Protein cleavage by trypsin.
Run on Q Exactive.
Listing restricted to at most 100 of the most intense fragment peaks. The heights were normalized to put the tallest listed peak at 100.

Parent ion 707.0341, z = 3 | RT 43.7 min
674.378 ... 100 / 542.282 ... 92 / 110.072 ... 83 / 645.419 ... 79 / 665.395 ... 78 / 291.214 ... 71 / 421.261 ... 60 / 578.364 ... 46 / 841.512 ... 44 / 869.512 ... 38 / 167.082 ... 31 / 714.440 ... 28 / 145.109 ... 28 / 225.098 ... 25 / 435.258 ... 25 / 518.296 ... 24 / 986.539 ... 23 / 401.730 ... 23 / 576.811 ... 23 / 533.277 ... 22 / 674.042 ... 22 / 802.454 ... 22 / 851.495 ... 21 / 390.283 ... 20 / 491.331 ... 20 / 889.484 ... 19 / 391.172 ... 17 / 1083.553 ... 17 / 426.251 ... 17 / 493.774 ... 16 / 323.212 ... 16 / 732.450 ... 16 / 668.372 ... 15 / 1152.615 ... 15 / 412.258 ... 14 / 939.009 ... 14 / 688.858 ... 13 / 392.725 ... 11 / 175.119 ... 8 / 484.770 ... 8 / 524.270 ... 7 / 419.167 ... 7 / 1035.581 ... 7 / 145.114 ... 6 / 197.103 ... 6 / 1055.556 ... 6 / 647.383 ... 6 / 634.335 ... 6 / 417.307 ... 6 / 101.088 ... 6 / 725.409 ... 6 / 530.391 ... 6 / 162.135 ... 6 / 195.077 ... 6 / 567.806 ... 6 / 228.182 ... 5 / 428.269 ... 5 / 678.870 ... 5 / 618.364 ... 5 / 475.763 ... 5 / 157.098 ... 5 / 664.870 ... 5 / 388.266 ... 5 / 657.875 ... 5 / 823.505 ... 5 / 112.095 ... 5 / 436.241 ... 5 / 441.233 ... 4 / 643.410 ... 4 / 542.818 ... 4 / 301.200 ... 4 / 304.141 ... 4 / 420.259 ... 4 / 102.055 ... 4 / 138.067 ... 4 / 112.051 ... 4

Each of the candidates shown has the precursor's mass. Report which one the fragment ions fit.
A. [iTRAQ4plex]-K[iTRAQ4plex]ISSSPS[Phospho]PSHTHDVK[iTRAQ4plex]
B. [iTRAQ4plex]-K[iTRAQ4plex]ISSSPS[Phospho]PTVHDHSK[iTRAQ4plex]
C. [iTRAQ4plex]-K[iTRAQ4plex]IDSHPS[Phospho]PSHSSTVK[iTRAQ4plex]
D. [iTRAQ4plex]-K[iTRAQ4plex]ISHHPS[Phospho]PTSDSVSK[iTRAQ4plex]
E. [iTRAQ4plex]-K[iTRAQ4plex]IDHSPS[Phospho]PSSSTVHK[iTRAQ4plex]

[iTRAQ4plex]-K[iTRAQ4plex]IDSHPS[Phospho]PSHSSTVK[iTRAQ4plex], option C. Matched b and y ions per candidate: 6 for A, 4 for B, 17 for C, 3 for D and 13 for E.

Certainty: confident
What each peak is: immonium H = 110.07 | cleaved tag = 145.11 | internal-SH-CO = 197.10 | internal-SH = 225.10 | y1 = 291.21 | b3²⁺ = 323.21 | y2 = 390.28 | y6-H2O²⁺ = 392.73 | y6²⁺ = 401.73 | b1 = 417.31 | b5-H2O²⁺ = 426.25 | b5²⁺ = 435.26 | y7-H2O²⁺ = 436.24 | y8-H2O²⁺ = 484.77 | y3 = 491.33 | y8²⁺ = 493.77 | b7-H3PO4²⁺ = 518.30 | b2 = 530.39 | y10-H3PO4²⁺ = 576.81 | y4 = 578.36 | b3 = 645.42 | y5-H2O = 647.38 | y5 = 665.40 | parent-H3PO4³⁺ = 674.38 | b10-H3PO4²⁺ = 678.87 | y12-H3PO4²⁺ = 688.86 | b4-H2O = 714.44 | b4 = 732.45 | y6 = 802.45 | a5 = 841.51 | b5-H2O = 851.50 | b5 = 869.51 | y7 = 889.48 | y8 = 986.54 | b7-H3PO4 = 1035.58 | y9-H3PO4 = 1055.56 | y10-H3PO4 = 1152.62